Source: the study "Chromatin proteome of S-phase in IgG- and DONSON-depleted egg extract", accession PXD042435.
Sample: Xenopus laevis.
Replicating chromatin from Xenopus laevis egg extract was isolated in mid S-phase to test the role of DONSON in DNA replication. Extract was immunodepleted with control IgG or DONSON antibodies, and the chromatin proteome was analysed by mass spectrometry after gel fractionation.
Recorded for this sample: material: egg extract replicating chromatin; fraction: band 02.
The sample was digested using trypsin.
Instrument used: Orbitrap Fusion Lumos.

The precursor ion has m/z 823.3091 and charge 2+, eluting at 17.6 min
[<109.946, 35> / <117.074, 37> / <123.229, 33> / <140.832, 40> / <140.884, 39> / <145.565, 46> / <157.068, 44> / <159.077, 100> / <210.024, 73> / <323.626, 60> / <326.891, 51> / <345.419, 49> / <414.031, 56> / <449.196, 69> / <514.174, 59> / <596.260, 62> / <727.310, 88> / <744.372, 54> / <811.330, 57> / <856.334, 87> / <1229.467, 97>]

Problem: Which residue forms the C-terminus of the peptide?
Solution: Arginine [R].

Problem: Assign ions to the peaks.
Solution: 449.196: y3, 596.260: y4, 727.310: y5, 856.334: y6, 1229.467: y9, 159.077: b2, 514.174: b5-18

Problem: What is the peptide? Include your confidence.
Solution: TGEEDEEEMFC[Carbamidomethyl]NR, probability 99%

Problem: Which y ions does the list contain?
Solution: y3, y4, y5, y6 and y9.